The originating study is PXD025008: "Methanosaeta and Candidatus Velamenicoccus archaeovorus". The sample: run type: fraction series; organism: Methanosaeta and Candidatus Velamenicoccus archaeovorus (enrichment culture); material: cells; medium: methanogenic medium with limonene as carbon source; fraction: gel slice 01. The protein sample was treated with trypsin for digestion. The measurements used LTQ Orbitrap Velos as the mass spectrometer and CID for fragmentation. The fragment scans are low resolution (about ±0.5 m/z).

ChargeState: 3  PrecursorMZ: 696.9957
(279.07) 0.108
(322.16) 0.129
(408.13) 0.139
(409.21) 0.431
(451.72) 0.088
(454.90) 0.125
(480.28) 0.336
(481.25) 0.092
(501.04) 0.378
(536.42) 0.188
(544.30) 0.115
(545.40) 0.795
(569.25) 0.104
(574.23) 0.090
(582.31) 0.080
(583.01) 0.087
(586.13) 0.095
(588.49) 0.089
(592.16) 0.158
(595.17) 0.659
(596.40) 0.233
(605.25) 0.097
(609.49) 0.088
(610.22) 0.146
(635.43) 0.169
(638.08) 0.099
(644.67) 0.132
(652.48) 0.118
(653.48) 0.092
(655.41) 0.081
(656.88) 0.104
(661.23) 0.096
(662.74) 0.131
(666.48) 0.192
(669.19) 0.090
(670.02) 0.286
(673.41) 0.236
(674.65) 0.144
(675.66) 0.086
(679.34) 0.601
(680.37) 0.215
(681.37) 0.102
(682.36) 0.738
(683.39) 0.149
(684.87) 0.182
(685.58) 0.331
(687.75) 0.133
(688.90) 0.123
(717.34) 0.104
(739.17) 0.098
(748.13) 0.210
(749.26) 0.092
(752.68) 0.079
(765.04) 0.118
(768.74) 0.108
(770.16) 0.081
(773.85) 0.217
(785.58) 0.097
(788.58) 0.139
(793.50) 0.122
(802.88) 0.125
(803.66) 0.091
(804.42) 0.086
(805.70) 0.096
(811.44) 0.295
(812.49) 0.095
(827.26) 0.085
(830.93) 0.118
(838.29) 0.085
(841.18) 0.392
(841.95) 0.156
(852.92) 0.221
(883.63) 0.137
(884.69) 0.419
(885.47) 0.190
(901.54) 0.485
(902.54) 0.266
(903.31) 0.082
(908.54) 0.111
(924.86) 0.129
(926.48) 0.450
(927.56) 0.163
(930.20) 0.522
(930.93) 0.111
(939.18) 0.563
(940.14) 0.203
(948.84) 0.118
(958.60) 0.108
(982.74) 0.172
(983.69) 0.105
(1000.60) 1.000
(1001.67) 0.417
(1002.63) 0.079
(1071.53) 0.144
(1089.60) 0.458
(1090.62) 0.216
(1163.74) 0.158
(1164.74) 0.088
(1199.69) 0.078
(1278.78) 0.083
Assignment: IVSEDFPLVYDESDASFR, probability 0.99
Modifications: none; Calculated monoisotopic mass: 2087.9688 Da; Bonds covered: 12 of 17; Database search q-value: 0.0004; Measured neutral mass: 2087.965 Da; Order not fixed by the main ion series: I1-V2, S3-E4, F6-L8, F17-R18
Annotation: 322.16: y2 +FR | 409.21: y3 +S | 480.28: y4 +A | 682.36: y6 +SD | 811.44: y7 +E | 926.48: y8 +D | 1089.60: y9 +Y | 545.40: y9^2+ | 830.93: y14^2+ | 939.18: y16^2+ +SE | 544.30: b5 | 901.54: b8 +FPL | 1000.60: b9 +V | 501.04: b9^2+ | 1163.74: b10 +Y | 582.31: b10^2+ | 1278.78: b11 +D | 748.13: b13^2+ +ES | 805.70: b14^2+ +D | 841.18: b15^2+ +A | 884.69: b16^2+ +S | 673.41: b6-H2O | 595.17: y10^2+ or y5 | 481.25: y4 iso1 | 683.39: y6 iso1 | 812.49: y7 iso1 | 902.54: b8 iso1 | 927.56: y8 iso1 | 1001.67: b9 iso1 | 1090.62: y9 iso1 | 1164.74: b10 iso1